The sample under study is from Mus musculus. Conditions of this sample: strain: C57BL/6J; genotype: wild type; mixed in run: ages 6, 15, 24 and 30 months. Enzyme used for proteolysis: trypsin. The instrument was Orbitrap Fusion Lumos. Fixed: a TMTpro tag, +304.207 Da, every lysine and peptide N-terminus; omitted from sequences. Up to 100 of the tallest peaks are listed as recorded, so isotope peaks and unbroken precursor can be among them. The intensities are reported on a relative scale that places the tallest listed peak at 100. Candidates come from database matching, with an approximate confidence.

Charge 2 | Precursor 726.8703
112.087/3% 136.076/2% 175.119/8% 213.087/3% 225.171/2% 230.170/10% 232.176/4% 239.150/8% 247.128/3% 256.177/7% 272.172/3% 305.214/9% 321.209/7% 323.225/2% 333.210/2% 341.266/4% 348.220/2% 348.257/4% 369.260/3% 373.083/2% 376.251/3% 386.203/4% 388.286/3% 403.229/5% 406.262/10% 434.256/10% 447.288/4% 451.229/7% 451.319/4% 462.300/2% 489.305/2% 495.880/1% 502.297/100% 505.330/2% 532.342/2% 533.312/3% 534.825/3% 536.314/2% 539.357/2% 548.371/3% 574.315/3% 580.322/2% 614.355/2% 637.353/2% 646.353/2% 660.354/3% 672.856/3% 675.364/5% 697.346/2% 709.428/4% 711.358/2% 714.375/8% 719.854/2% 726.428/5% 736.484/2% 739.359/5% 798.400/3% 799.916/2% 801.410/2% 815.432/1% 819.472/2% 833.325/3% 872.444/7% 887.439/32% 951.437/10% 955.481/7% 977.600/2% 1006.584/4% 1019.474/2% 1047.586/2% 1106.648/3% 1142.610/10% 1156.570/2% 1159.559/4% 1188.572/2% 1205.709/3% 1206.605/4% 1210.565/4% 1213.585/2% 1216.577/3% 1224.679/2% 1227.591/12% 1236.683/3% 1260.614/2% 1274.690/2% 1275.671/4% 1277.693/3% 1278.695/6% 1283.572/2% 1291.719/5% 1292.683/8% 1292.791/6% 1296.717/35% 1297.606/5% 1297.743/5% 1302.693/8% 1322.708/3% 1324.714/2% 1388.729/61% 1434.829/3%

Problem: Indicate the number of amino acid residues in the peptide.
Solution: Residue count: 10.

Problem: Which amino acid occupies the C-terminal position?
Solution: The residue is aspartate (D).

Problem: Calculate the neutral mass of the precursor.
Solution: M = (m/z − 1.00728) × 2 = 1451.726 Da.

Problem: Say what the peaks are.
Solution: y(2) (247.128), y(3) (403.229), y(4) (502.297), y(6) (714.375), y(8) (872.444), y(9) (1019.474), b(1) (434.256), b(4) (739.359), b(6) (951.437), b(8) (1206.605), b(9)^2+ (660.354), y(3)-NH3 (386.203), y(6)-NH3 (697.346), y(7)-NH3 (798.400), y(9)-CH4SO (955.481), b(3)-CH4SO (574.315), b(4)-CH4SO (675.364), b(6)-CH4SO (887.439), b(8)-CH4SO (1142.610), a(1) (406.262), int(VRI) (369.260), Imm-R-NH3 (112.087), whole tag (305.214)

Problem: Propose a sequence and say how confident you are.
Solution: EM(+15.99)GTPDVRID (99%)

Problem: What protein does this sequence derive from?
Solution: Large ribosomal subunit protein eL31 (Rpl31, P62900), residues 56 to 65.